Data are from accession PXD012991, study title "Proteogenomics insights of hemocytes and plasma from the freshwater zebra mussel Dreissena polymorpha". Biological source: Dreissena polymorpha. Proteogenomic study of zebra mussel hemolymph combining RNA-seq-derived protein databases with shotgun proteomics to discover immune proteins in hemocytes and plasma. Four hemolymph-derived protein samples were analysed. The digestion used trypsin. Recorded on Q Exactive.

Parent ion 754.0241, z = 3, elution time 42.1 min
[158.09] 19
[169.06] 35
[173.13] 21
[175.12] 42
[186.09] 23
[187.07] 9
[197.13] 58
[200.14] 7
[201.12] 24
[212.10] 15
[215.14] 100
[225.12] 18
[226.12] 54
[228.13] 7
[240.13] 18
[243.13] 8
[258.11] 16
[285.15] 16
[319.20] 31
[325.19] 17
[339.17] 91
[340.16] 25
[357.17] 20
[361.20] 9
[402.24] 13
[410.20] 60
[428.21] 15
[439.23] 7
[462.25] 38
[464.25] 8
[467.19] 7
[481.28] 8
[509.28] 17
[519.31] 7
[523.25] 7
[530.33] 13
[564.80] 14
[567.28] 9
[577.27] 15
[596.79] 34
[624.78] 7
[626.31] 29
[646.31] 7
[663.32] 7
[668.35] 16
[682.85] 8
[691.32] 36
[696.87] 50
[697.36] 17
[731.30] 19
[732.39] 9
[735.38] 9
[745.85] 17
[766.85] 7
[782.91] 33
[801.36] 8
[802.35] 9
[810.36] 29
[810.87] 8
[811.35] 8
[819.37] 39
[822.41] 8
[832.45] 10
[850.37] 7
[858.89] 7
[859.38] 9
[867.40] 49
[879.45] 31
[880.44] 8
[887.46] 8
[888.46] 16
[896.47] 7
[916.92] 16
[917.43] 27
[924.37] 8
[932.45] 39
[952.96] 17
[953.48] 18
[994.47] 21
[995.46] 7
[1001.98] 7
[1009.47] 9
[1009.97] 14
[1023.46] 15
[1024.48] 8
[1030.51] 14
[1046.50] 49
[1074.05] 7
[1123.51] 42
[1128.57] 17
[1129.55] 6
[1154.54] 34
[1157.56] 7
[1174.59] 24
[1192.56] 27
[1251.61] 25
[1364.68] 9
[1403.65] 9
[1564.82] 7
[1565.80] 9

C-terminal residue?
R, that is, arginine.

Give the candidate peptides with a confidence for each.
#1 EINAVNSENDKNLQNDTWR (0.99)

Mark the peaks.
  158.09 y1-NH3
  175.12 y1
  215.14 a2
  225.12 b2-H2O
  243.13 b2
  285.15 int NAV
  339.17 b3-H2O
  357.17 b3
  361.20 y2
  410.20 b4-H2O
  428.21 b4
  462.25 y3
  509.28 b5-H2O
  577.27 y4
  691.32 y5
  766.85 y12++
  801.36 y6-H2O
  802.35 y6-NH3
  810.36 y13++
  819.37 y6
  867.40 y14++
  916.92 y15++
  932.45 y7
  1009.47 y17++
  1009.97 y17++ isotope
  1046.50 y8
  1157.56 y9-NH3
  1174.59 y9
  1403.65 y11

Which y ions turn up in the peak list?
y1, y2, y3, y4, y5, y6, y7, y8, y9, y11, y12, y13, y14, y15 and y17.

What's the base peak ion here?
The peak at m/z 215.14 comes from a2, that is, the first 2 residues (EI), charge 1+, minus CO.

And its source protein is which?
Insulin-degrading enzyme (DPMN_165406, A0A9D4EV98), residues 141 to 159.